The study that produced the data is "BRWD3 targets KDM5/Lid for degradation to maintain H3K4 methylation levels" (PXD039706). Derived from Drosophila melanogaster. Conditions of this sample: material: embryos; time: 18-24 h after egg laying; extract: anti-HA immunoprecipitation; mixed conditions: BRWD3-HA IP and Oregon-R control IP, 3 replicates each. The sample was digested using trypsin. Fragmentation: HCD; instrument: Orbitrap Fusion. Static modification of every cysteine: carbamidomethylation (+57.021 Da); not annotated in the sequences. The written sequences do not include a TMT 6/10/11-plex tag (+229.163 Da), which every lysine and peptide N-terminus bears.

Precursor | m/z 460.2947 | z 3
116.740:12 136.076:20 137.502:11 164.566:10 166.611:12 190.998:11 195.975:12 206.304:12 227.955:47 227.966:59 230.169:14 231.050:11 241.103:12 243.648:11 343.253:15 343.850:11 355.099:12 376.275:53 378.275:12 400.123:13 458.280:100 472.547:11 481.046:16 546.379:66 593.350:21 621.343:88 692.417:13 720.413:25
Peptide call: LDYVLGLK
Match confidence: 99%
PTMs: only the fixed ones | Calculated monoisotopic mass: 1377.8637 Da | Share of listed intensity explained: 58% | Bond coverage: 6 of 7 | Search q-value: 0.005 | Protein's organism: Drosophila melanogaster | Observed mass: 1377.862 Da
Peaks accounted for: Y immonium 136.076 | whole tag 230.169 | b1 343.253 | y1 376.275 | b2 458.280 | y3 546.379 | a3 593.350 | b3 621.343 | a4 692.417 | b4 720.413